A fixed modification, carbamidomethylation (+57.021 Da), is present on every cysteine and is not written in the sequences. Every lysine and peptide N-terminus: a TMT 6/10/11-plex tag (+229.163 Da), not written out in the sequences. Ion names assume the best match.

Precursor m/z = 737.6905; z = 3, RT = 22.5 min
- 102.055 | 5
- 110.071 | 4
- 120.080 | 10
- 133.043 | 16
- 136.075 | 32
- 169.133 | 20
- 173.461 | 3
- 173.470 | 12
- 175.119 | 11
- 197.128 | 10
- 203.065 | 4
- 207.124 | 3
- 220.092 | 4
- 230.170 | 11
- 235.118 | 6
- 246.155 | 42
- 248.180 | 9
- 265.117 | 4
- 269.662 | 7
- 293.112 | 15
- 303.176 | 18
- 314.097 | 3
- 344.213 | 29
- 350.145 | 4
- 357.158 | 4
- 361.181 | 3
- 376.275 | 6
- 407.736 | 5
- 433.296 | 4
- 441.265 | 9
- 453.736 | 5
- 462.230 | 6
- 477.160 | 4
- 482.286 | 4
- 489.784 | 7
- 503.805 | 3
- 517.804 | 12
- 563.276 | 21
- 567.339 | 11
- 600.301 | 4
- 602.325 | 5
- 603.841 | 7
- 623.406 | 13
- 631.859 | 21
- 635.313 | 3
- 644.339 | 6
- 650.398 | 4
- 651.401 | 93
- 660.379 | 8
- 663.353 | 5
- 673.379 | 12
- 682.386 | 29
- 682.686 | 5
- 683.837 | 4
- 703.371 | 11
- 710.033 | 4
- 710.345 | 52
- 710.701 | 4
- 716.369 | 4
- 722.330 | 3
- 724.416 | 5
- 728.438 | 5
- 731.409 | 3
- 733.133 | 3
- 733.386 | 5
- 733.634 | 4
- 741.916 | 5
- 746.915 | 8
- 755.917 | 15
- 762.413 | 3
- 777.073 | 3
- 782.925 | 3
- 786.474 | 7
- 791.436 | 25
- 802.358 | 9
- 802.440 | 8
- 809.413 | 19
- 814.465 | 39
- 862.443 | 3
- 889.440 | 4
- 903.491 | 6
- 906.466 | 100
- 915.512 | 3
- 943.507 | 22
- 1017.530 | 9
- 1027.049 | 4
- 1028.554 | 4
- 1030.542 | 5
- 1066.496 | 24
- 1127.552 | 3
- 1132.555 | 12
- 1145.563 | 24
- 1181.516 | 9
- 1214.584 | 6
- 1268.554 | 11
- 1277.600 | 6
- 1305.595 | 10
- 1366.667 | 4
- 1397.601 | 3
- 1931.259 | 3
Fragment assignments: 102.055 immonium E, 120.080 immonium F, 133.043 immonium C(cam), 136.075 immonium Y, 169.133 internal PV-CO, 175.119 y1, 197.128 internal PV, 203.065 internal SD, 230.170 cleaved tag, 246.155 y2, 265.117 internal YE-CO, 293.112 internal YE, 344.213 b1, 357.158 internal CPV, 361.181 y3, 441.265 b2, 453.736 y8++, 462.230 y4, 563.276 y5, 600.301 internal PPIYE, 623.406 a4, 651.401 b4, 710.345 y6, 786.474 a5, 809.413 y7, 814.465 b5, 889.440 y8-NH3, 906.466 y8, 915.512 a6, 943.507 b6, 1030.542 b7, 1066.496 y9, 1127.552 b8-H2O, 1145.563 b8, 1181.516 y10, 1268.554 y11, 1277.600 a9, 1305.595 b9, 1397.601 y12
Likeliest peptide: NPPIYESDCPVFTTDAR
How sure: secure
Elemental formula: C94[13C]4H148N23[15N]O32S | Precursor error: -0.9 ppm | Explained intensity: 63% | Bond coverage: 15 of 16 | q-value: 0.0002 | From protein: Pyridoxamine 5'-phosphate oxidase Alr4036 family FMN-binding domain-containing protein (CTHT_0030110, G0S3P3) | Location: 81-97 | Taxon: Chaetomium thermophilum | Residues the ladder does not order: P3-I4

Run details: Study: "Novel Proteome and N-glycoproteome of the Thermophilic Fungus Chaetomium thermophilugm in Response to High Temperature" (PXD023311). The material is from Thermochaetoides thermophila. Sample details: strain: CGMCC 3.17990; material: mycelium; medium: CCM medium; time: 3 days growth; temperature: 30, 50 and 55 °C mixed in one TMT set; fraction: 9. Enzyme used for proteolysis: trypsin. MS/MS on Q Exactive Plus, fragmentation by HCD.